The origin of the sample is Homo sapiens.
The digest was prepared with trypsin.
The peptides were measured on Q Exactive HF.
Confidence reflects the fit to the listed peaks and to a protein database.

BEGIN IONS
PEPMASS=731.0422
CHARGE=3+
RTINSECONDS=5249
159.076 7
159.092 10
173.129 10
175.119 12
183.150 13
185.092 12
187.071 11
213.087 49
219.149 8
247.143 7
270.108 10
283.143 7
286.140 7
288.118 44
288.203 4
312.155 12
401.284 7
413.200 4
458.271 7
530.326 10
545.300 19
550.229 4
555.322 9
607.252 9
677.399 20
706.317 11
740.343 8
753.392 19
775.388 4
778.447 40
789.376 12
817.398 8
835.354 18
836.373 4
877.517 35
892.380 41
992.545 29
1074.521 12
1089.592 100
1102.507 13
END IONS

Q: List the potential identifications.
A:
- DAVLRC[+47.9847]EGPIPDVTFELLR	90%

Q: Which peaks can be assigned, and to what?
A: 159.076: a2 | 175.119: y1 | 185.092: int(PD-CO) | 187.071: b2 | 213.087: int(PD) | 286.140: b3 | 288.203: y2 | 312.155: int(PDV) | 401.284: y3 | 413.200: int(PDVT) | 530.326: y4 | 545.300: y9++ | 550.229: int(LRC[+47.9847]E) | 555.322: b5 | 677.399: y5 | 706.317: b6 | 778.447: y6 | 835.354: b7 | 877.517: y7 | 892.380: b8 | 992.545: y8 | 1074.521: a10 | 1089.592: y9 | 1102.507: b10

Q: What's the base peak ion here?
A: At m/z 1089.592 the ion is y9, which denotes the last 9 residues (PDVTFELLR), charge 1+.

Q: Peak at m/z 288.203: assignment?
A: Peak at m/z 288.203, assigned y2: the last 2 residues (LR), charge 1+.